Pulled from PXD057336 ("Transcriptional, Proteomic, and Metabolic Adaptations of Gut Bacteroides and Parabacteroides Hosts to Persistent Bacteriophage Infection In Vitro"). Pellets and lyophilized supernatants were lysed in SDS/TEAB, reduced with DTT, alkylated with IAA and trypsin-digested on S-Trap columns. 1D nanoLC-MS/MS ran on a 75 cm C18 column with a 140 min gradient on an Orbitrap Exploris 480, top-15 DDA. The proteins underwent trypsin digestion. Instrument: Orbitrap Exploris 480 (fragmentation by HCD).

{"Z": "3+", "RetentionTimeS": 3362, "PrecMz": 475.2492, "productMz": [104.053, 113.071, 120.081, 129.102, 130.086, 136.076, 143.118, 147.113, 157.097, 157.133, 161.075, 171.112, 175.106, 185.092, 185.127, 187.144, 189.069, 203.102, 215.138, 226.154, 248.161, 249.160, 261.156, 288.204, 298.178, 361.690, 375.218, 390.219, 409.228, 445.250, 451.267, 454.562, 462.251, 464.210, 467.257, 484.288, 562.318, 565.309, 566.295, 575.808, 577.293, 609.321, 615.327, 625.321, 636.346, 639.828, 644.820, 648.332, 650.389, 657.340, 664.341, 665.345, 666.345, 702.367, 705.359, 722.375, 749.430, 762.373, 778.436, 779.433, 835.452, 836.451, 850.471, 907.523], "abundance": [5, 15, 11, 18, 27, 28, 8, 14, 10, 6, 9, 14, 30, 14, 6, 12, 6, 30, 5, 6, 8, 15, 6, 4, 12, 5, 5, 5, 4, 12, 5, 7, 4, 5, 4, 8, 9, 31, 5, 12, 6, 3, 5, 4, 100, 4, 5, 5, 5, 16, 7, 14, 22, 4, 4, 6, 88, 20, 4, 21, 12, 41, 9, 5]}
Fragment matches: 147.113 y1, 462.251 y4, 625.321 y5, 722.375 y6, 361.690 y6^2, 484.288 b4, 615.327 b5, 702.367 b6, 129.102 y1-H2O, 130.086 y1-NH3, 120.081 b2-NH3^2, 467.257 b4-NH3, 104.053 immonium M, 136.076 immonium Y
Interpretation: VRVEMSPYDLSK 90%
Modified residues: none
Explained intensity: 17%
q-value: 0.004
Stretches of unproven order: V1-E4, D9-S11